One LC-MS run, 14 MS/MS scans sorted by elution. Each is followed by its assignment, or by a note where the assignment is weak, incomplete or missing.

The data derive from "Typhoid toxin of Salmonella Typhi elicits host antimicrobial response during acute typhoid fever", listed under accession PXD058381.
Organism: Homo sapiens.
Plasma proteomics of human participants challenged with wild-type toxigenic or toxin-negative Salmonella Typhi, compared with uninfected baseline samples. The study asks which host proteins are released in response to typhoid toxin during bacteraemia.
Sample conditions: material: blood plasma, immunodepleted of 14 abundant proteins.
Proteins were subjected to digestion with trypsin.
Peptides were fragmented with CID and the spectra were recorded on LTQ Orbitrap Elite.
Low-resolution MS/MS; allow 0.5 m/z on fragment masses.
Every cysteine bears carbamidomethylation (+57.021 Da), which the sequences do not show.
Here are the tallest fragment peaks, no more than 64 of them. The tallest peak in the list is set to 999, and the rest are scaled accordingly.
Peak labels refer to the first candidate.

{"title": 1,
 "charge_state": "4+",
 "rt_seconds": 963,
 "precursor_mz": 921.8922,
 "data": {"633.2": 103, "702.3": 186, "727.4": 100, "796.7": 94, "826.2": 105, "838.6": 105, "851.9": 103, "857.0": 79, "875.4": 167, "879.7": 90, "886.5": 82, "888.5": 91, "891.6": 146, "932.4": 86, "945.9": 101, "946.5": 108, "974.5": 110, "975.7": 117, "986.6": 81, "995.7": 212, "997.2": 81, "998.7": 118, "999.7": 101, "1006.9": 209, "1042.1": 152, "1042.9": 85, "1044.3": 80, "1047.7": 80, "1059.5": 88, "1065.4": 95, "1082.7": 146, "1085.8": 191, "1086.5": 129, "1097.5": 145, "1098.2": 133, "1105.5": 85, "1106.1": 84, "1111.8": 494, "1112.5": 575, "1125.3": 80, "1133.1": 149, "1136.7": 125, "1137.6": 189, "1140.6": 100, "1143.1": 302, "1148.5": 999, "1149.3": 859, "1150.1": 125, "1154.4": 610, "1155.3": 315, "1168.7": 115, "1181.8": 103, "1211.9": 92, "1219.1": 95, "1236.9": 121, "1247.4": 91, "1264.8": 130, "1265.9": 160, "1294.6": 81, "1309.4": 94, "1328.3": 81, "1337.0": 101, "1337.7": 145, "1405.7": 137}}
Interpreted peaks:
| m/z | ion |
|---|---|
| 702.3 | y6 |
| 998.7 | y19^2 |
| 1042.1 | y20^2 +S |
| 1085.8 | y21^2 +S |
| 1236.9 | y24^2 +SSQ |
| 1337.0 | y27^2 +GSG |
| 1405.7 | y28^2 +H |
| 1111.8 | y33^3 |
| 1154.4 | y34^3 +Q |
| 875.4 | b8 |
Proposed sequence: SHQSSYGQHGSGSSQSSGYGQHGSSSGQTFGFGQ(+0.98)HR, 75%; else SHQSSYGQHGSGSSQSSGYGQHGSSSGQ(+0.98)TFGFGQHR, 10%
Protein match: Filaggrin-2 (FLG2, Q5D862); Species: Homo sapiens; Neutral mass: 3683.540 Da

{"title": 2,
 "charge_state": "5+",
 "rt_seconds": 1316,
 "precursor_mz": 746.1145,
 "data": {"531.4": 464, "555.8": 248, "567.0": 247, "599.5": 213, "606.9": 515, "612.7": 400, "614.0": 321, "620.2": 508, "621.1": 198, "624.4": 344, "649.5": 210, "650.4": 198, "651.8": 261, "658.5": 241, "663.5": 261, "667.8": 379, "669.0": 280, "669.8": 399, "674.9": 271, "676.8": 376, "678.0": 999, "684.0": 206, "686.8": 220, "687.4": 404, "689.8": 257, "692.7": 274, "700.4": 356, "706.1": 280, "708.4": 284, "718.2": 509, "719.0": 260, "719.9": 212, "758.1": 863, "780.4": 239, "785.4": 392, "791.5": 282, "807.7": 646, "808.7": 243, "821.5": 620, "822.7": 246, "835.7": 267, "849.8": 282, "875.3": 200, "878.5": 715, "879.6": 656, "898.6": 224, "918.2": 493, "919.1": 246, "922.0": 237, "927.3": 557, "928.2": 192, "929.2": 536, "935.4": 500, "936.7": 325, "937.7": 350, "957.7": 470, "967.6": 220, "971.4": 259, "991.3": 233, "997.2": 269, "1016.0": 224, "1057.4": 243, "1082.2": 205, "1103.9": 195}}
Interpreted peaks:
| m/z | ion |
|---|---|
| 878.5 | y15^2 |
| 1057.4 | y18^2 +NEN(+0.98) |
| 678.0 | b11^2 |
| 758.1 | b12^2 +C |
| 929.2 | b15^2 +VNE |
Proposed sequence: NCETHKDDQLICVNEN(+0.98)GGCEQYCSDHTGTKR, 45%; else NCETHKDDQLICVN(+0.98)ENGGCEQYCSDHTGTKR, 25%; else NCETHKDDQLICVNENGGCEQYCSDHTGTKR selected as M+1, 5%; else N(+0.98)CETHKDDQLICVNENGGCEQYCSDHTGTKR, 5%
Protein match: Coagulation factor VII (F7, P08709); Species: Homo sapiens; Neutral mass: 3725.536 Da

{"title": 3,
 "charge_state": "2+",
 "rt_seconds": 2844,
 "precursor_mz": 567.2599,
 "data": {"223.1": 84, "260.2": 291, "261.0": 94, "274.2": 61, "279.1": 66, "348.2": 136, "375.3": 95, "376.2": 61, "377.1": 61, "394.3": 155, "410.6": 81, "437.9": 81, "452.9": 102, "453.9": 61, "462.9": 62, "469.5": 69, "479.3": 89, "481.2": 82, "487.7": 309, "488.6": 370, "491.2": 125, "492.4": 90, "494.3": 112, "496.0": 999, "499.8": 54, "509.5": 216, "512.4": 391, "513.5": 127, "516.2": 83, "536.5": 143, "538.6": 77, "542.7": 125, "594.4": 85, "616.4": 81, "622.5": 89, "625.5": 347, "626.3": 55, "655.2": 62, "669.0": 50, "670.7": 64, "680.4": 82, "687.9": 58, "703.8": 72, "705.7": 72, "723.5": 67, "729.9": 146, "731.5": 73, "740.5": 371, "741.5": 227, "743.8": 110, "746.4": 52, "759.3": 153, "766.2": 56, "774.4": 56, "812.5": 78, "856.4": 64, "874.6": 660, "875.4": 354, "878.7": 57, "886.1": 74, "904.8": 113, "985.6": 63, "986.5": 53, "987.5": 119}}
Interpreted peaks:
| m/z | ion |
|---|---|
| 260.2 | y2 +LK |
| 375.3 | y3 +D |
| 512.4 | y4 +H |
| 625.5 | y5 +L |
| 740.5 | y6 +D |
| 496.0 | y8^2 +SY |
| 394.3 | b3 +(+27.99)-DSY |
| 622.5 | b5 +DL |
| 759.3 | b6 +H |
| 874.6 | b7 +D |
| 437.9 | b7^2 |
| 987.5 | b8 +L |
| 723.5 | y6-17 |
| 491.2 | b4-18 |
| 856.4 | b7-18 |
| 594.4 | a5 |
| 731.5 | a6 |
| 494.3 | y4-18 or b8^2 |
| 513.5 | y4 13C |
| 741.5 | y6 13C |
| 875.4 | b7 13C |
Proposed sequence: (+27.99)-DSYDLHDLK, 80%
Neutral mass: 1132.505 Da

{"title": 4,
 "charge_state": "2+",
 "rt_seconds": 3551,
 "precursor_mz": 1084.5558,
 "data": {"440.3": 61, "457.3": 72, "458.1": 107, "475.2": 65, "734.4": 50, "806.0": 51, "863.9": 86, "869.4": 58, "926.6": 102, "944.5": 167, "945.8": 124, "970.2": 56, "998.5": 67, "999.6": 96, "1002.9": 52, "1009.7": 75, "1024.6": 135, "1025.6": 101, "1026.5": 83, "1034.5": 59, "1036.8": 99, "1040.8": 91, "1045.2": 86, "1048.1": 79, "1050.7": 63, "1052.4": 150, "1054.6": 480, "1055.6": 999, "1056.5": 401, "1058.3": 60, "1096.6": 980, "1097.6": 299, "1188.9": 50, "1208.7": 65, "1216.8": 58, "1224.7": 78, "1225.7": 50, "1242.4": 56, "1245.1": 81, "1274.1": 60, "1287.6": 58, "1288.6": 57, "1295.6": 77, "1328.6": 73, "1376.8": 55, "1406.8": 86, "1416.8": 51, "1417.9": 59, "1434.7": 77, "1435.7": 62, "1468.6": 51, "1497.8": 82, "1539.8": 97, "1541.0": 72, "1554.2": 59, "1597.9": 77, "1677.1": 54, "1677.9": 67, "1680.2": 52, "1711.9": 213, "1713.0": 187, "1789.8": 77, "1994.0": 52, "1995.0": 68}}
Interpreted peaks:
| m/z | ion |
|---|---|
| 457.3 | y4 |
| 944.5 | y8 |
| 1789.8 | y15 |
| 1096.6 | b9 |
| 1224.7 | b10 +Q |
| 1434.7 | b12 +PI |
| 1597.9 | b13 +Y |
| 1711.9 | b14 +N |
| 1994.0 | b17 +PGQ |
| 440.3 | y4-17 |
| 926.6 | y8-18 |
| 1055.6 | y9-17 |
| 475.2 | b4-17 |
| 1417.9 | b12-17 |
| 1406.8 | a12 |
| 1056.5 | y9-17 13C |
| 1097.6 | b9 13C |
| 1225.7 | b10 13C |
| 1435.7 | b12 13C |
| 1713.0 | b14 13C |
| 1995.0 | b17 13C |
Proposed sequence: (+27.99)-RGHLFLQTDQPIYNPGQR, 60%
Neutral mass: 2167.097 Da

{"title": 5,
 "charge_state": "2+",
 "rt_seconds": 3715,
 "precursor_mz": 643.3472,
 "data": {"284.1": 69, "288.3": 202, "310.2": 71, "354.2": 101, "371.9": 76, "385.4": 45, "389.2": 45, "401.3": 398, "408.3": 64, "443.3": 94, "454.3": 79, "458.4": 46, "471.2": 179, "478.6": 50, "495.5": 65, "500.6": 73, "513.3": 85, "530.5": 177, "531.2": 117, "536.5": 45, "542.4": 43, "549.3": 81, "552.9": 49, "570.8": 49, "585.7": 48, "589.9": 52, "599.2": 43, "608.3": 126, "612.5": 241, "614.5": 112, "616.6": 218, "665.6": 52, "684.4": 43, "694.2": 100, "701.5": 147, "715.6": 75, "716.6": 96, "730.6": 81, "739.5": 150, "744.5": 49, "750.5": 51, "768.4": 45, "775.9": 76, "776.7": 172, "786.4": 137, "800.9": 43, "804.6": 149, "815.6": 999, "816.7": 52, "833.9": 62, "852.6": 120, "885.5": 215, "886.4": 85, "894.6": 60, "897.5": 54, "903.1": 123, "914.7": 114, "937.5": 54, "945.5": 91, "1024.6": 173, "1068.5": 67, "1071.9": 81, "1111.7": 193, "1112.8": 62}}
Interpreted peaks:
| m/z | ion |
|---|---|
| 288.3 | y2 +LR |
| 401.3 | y3 +L |
| 500.6 | y4 +V |
| 614.5 | y6 +GG |
| 701.5 | y7 +S |
| 815.6 | y8 +N |
| 408.3 | y8^2 |
| 914.7 | y9 +V |
| 471.2 | b4 |
| 786.4 | b8 |
| 885.5 | b9 +V |
| 1111.7 | b11 +LL |
| 684.4 | y7-17 |
| 354.2 | b3-18 |
| 454.3 | b4-17 |
| 768.4 | b8-18 |
| 443.3 | a4 |
| 816.7 | y8 13C |
| 886.4 | b9 13C |
| 1112.8 | b11 13C |
Proposed sequence: (+27.99)-TNQVNSGGVLLR, 80%
Neutral mass: 1284.680 Da

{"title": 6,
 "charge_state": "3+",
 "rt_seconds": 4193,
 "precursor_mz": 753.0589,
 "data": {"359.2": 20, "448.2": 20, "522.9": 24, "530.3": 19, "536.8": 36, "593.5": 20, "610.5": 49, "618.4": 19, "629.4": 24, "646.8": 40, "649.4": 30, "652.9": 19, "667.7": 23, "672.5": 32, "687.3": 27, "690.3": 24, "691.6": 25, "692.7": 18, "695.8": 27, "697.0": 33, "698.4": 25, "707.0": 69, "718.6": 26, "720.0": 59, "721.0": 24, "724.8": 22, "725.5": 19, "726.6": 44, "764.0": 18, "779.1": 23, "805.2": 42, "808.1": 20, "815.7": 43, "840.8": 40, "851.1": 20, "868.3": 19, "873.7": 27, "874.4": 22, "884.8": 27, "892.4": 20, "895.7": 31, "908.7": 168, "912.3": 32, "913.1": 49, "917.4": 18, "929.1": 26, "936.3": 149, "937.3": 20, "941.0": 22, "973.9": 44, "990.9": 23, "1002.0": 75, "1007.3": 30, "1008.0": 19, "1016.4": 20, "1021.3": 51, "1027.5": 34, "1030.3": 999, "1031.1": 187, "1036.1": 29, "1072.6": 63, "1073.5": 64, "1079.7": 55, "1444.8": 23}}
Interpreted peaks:
| m/z | ion |
|---|---|
| 530.3 | y5 |
| 629.4 | y6 +V |
| 1072.6 | y9 +PW(+31.99)Q |
| 815.7 | y14^2 |
| 851.1 | y15^2 +A |
| 908.7 | y16^2 +D |
| 1030.3 | y19^2 +GGE |
| 1079.7 | y20^2 +V |
| 593.5 | b12^2 |
| 1027.5 | b19^2 |
Proposed sequence: VVGGEDAKPGQFPW(+31.99)QVVLNGK, 85%
Modified residues: dioxidation on W14; Calculated mass: 2256.1539 Da; Protein match: Coagulation factor IX (F9, P00740); Species: Homo sapiens; Neutral mass: 2256.155 Da; Order not fixed by the main ion series: G3-E5, K8-F12, P13-Q15, V17-N19, G20-K21

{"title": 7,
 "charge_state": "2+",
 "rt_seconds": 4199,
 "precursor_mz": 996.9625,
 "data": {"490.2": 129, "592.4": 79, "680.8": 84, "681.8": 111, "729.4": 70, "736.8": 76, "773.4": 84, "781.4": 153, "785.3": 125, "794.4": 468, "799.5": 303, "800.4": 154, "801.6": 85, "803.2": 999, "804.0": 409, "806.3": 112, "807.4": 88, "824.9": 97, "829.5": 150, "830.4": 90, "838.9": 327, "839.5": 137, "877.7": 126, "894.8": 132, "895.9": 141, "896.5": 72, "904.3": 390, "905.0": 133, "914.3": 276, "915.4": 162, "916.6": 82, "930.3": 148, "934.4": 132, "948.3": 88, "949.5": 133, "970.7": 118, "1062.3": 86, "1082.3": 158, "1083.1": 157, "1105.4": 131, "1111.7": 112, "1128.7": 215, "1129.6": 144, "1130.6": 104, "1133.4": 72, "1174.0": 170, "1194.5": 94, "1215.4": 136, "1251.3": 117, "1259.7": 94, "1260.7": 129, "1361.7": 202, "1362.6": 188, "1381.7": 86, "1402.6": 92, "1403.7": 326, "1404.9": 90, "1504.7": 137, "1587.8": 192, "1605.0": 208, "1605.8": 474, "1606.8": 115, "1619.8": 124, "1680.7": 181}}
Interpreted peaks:
| m/z | ion |
|---|---|
| 490.2 | y5 |
| 799.5 | y8 +AHT |
| 914.3 | y9 +D |
| 1128.7 | y11 +TI |
| 1259.7 | y12 +M |
| 1605.0 | y15 +PFT |
| 803.2 | y15^2 |
| 838.9 | y16^2 +A |
| 904.3 | y17^2 +M |
| 1194.5 | b11 |
| 1402.6 | b13 +AH |
| 781.4 | y8-18 |
| 896.5 | y9-18 |
| 1111.7 | y11-17 |
| 1587.8 | y15-17 |
| 800.4 | y8 13C |
| 915.4 | y9 13C |
| 1129.6 | y11 13C |
Proposed sequence: SVMAPFTMTIDAHTNGN(+0.98)GK, 55%; else SVMAPFTMTIDAHTN(+0.98)GNGK, 35%
Protein match: Apolipoprotein B-100 (APOB, P04114); Species: Homo sapiens; Neutral mass: 1991.910 Da

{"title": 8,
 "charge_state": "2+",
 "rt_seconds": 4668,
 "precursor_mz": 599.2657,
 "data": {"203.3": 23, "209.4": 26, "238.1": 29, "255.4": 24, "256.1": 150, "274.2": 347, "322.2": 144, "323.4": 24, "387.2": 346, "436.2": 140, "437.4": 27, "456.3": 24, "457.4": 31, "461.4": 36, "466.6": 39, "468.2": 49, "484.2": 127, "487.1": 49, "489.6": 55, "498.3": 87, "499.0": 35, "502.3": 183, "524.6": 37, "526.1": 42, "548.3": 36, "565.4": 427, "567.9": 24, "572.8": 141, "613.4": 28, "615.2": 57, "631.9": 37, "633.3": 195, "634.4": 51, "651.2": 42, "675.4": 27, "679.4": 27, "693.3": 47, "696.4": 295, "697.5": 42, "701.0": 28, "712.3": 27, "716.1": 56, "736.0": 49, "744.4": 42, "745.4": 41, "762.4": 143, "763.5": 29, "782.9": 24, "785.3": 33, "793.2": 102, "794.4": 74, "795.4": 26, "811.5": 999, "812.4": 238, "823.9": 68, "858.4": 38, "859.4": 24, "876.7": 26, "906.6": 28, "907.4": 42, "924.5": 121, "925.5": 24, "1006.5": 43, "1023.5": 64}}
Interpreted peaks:
| m/z | ion |
|---|---|
| 322.2 | y2 +FR |
| 436.2 | y3 +N |
| 565.4 | y4 +E |
| 696.4 | y5 +M |
| 811.5 | y6 +D |
| 924.5 | y7 +L |
| 498.3 | y8^2 +A |
| 274.2 | b3 +(+27.99)-SSA |
| 387.2 | b4 +L |
| 502.3 | b5 +D |
| 633.3 | b6 +M |
| 762.4 | b7 +E |
| 1023.5 | b9 +NF |
| 548.3 | y4-17 |
| 679.4 | y5-17 |
| 907.4 | y7-17 |
| 256.1 | b3-18 |
| 484.2 | b5-18 |
| 615.2 | b6-18 |
| 744.4 | b7-18 |
| 858.4 | b8-18 |
| 1006.5 | b9-17 |
| 437.4 | y3 13C |
| 634.4 | b6 13C |
| 697.5 | y5 13C |
| 763.5 | b7 13C |
| 812.4 | y6 13C |
| 925.5 | y7 13C |
Proposed sequence: (+27.99)-SSALDMENFR, 85%
Modified residues: formylation on the N-terminus; Calculated mass: 1196.5132 Da; Protein match: Inter-alpha-trypsin inhibitor heavy chain H2 (ITIH2, P19823); Species: Homo sapiens; Neutral mass: 1196.517 Da; Order not fixed by the main ion series: S1-S2

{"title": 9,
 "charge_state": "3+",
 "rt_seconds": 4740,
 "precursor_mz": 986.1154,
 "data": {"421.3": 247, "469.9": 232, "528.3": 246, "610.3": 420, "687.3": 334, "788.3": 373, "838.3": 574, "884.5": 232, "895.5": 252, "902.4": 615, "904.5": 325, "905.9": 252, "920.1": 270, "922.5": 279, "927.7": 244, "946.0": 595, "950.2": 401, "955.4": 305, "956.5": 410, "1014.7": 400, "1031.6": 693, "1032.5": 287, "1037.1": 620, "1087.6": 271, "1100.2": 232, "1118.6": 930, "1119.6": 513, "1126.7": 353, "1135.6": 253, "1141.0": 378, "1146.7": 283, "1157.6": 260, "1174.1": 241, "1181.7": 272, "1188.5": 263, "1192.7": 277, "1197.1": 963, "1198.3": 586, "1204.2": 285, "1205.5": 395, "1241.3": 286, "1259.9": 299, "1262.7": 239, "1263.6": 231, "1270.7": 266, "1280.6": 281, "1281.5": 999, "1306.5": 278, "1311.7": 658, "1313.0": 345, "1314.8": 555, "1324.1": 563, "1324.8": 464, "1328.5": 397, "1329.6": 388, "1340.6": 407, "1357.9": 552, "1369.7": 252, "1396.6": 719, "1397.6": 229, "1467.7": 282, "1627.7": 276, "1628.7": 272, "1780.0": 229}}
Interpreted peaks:
| m/z | ion |
|---|---|
| 687.3 | y5 |
| 788.3 | y6 +T |
| 1031.6 | y8 +EN |
| 1118.6 | y9 +S |
| 1281.5 | y10 +Y |
| 1396.6 | y11 +D |
| 1467.7 | y12 +A |
| 1627.7 | y13 +C |
| 1141.0 | y19^2 |
| 1197.1 | y20^2 +I |
| 1270.7 | y21^2 +F |
| 1357.9 | y23^2 +SS |
| 1087.6 | b10 |
| 838.3 | b15^2 |
| 920.1 | b16^2 +Y |
| 1135.6 | b20^2 |
| 1259.9 | b22^2 +FT |
| 1324.1 | b23^2 +E |
| 421.3 | y3-18 |
| 1126.7 | b20-18^2 |
| 884.5 | b8-18 or y7-18 |
| 902.4 | y7 or b8 |
| 1032.5 | y8 13C |
| 1119.6 | y9 13C |
| 1397.6 | y11 13C |
| 1628.7 | y13 13C |
Proposed sequence: ELSSFID(-18.01)KGQELCADYSENTFTEYK, 70%; else ELSS(-18.01)FIDKGQELCADYSENTFTEYK, 5%; else ELS(-18.01)SFIDKGQELCADYSENTFTEYK, 5%
Neutral mass: 2955.324 Da

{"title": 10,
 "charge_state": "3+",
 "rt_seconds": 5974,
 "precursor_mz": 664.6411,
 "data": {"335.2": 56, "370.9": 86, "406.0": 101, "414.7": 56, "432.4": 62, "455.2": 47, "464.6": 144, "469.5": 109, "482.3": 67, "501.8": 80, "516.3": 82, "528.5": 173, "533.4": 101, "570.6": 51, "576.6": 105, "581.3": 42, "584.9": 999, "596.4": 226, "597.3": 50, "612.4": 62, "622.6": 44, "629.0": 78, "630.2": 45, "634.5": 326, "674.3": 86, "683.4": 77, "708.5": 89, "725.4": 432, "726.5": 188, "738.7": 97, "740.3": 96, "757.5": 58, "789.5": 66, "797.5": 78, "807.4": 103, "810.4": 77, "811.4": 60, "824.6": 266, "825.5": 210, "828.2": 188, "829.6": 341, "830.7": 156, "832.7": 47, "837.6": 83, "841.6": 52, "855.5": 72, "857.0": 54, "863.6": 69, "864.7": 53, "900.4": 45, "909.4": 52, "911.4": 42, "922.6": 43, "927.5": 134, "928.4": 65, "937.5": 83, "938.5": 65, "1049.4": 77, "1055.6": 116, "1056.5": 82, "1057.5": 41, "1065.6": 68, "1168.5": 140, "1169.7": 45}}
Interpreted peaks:
| m/z | ion |
|---|---|
| 335.2 | y2 +CR |
| 482.3 | y3 +F |
| 596.4 | y4 +N |
| 725.4 | y5 +E |
| 824.6 | y6 +V |
| 937.5 | y7 +L |
| 469.5 | y7^2 |
| 1065.6 | y8 +Q |
| 533.4 | y8^2 |
| 757.5 | b6 |
| 828.2 | b7 +A |
| 927.5 | b8 +V |
| 464.6 | b8^2 |
| 1055.6 | b9 +Q |
| 528.5 | b9^2 |
| 1168.5 | b10 +L |
| 584.9 | b10^2 |
| 634.5 | b11^2 +V |
| 829.6 | b14^2 +ENF |
| 807.4 | y6-17 |
| 740.3 | b6-17 |
| 810.4 | b7-18 |
| 597.3 | y4 13C |
| 726.5 | y5 13C |
| 928.4 | b8 13C |
| 1056.5 | b9 13C |
Proposed sequence: (+27.99)-HQDFNSAVQLVENFCR, 80%; else HQDFNS(+27.99)AVQLVENFCR, 10%
Protein match: Prothrombin (F2, P00734); Species: Homo sapiens; Neutral mass: 1990.901 Da

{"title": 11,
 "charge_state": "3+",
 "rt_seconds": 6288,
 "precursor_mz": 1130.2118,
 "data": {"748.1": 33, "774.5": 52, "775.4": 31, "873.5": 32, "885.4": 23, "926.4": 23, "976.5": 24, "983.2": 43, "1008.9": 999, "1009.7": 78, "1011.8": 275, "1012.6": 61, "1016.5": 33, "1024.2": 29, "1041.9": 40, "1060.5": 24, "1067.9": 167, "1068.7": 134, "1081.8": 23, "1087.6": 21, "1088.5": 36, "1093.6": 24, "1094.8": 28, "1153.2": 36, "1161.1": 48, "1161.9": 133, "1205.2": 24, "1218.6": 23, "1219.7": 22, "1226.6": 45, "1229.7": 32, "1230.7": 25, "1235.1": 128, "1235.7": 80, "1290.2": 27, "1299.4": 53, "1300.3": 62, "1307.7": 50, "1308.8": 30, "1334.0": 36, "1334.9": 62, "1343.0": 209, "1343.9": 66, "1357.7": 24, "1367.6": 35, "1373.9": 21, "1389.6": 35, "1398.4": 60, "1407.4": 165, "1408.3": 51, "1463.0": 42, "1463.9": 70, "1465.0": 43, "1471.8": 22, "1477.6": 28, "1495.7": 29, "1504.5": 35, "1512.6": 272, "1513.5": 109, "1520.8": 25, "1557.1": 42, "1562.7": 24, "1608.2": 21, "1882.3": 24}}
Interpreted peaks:
| m/z | ion |
|---|---|
| 1229.7 | y10 |
| 1357.7 | y11 +Q |
| 983.2 | y16^2 |
| 1011.8 | y17^2 +G |
| 1067.9 | y18^2 +L |
| 1161.1 | y19^2 +W |
| 1343.0 | y22^2 +SEF |
| 1407.4 | y23^2 +E |
| 1307.7 | b23^2 |
| 885.4 | y7-17 |
| 1230.7 | y10 13C |
Proposed sequence: AGFGNQESEFWLGNENLHQLTLQGNWELR selected as M+1, 30%; else AGFGNQESEFWLGNENLHQLTLQGN(+0.98)WELR, 20%; else AGFGNQ(+0.98)ESEFWLGNENLHQLTLQGNWELR, 10%; else AGFGNQESEFWLGNEN(+0.98)LHQLTLQGNWELR, 10%
Neutral mass: 3387.614 Da (M+1 peak)

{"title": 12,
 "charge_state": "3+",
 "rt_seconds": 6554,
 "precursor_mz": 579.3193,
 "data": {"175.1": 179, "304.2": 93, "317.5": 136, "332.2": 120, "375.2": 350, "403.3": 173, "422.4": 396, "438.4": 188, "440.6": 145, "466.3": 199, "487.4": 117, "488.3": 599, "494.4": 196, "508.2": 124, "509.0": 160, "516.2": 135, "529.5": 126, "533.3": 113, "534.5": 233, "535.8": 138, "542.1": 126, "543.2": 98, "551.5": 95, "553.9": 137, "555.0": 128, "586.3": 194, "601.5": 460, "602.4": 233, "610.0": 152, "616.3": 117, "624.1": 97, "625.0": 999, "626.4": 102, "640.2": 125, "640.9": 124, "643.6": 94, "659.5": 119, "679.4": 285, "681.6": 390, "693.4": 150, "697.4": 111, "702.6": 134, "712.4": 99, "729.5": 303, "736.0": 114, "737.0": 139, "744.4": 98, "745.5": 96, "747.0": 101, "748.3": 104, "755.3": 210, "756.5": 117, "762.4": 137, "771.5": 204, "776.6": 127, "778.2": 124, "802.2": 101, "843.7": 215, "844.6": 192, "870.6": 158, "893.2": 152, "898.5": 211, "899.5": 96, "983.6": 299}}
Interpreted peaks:
| m/z | ion |
|---|---|
| 175.1 | y1 +R |
| 304.2 | y2 +E |
| 375.2 | y3 +A |
| 488.3 | y4 +L |
| 601.5 | y5 +L |
| 729.5 | y6 +Q |
| 422.4 | y7^2 +N |
| 529.5 | y9^2 +TI |
| 332.2 | b2 +LW(+31.99) |
| 403.3 | b3 +A |
| 679.4 | b5 +YL |
| 625.0 | b10^2 |
| 681.6 | b11^2 +L |
| 712.4 | y6-17 |
| 762.4 | b6-18 |
| 438.4 | b7-18^2 |
| 602.4 | y5 13C |
Proposed sequence: LW(+31.99)AYLTINQLLAER, 85%
Modified residues: dioxidation on W2; Calculated mass: 1734.9305 Da; Protein match: Inter-alpha-trypsin inhibitor heavy chain H2 (ITIH2, P19823); Species: Homo sapiens; Neutral mass: 1734.936 Da; Order not fixed by the main ion series: L1-W2, Y4-L5, T6-I7

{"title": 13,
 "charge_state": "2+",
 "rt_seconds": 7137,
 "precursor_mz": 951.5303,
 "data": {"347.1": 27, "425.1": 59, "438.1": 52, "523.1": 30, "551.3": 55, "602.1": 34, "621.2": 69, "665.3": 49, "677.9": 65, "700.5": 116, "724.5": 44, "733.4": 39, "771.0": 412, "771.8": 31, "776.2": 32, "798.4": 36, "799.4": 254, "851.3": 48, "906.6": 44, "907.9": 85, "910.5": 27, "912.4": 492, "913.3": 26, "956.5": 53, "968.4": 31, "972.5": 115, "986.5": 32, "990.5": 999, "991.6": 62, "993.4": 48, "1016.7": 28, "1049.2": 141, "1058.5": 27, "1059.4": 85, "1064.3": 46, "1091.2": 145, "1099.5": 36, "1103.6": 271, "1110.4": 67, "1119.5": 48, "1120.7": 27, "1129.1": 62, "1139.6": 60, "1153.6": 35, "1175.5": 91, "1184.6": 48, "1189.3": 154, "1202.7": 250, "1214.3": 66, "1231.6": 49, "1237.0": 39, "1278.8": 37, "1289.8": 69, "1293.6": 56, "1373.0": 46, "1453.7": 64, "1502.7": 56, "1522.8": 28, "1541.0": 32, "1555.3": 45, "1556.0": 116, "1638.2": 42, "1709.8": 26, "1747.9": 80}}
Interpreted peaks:
| m/z | ion |
|---|---|
| 347.1 | y3 +TAR |
| 990.5 | y9 |
| 1103.6 | y10 +I |
| 1202.7 | y11 +V |
| 1541.0 | y15 |
| 771.0 | y15^2 |
| 700.5 | b7 |
| 799.4 | b8 +V |
| 912.4 | b9 +I |
| 1556.0 | b15 |
| 972.5 | y9-18 |
| 1184.6 | y11-18 |
| 1522.8 | y15-18 |
| 913.3 | b9 13C |
Proposed sequence: (+27.99)-FSVPAGIVIPSFQALTAR, 40%
Neutral mass: 1901.046 Da

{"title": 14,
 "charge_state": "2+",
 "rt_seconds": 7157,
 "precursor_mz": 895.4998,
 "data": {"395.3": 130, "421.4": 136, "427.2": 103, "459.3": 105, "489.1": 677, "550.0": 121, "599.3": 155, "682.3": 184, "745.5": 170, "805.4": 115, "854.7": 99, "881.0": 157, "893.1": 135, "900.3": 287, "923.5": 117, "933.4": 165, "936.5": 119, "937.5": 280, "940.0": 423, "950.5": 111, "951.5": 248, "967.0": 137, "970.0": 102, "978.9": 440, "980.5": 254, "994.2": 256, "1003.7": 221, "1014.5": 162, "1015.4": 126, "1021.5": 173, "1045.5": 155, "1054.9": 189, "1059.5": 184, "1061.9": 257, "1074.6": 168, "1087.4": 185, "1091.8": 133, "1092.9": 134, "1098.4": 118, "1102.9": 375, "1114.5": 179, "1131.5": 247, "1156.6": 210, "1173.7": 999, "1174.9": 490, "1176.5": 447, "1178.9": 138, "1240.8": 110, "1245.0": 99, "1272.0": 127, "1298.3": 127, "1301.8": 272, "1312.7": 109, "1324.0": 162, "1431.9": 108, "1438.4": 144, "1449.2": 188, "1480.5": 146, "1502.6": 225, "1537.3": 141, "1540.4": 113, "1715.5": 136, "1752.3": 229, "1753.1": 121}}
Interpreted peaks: none made
Proposed sequence: no reliable match
Neutral mass: 1788.985 Da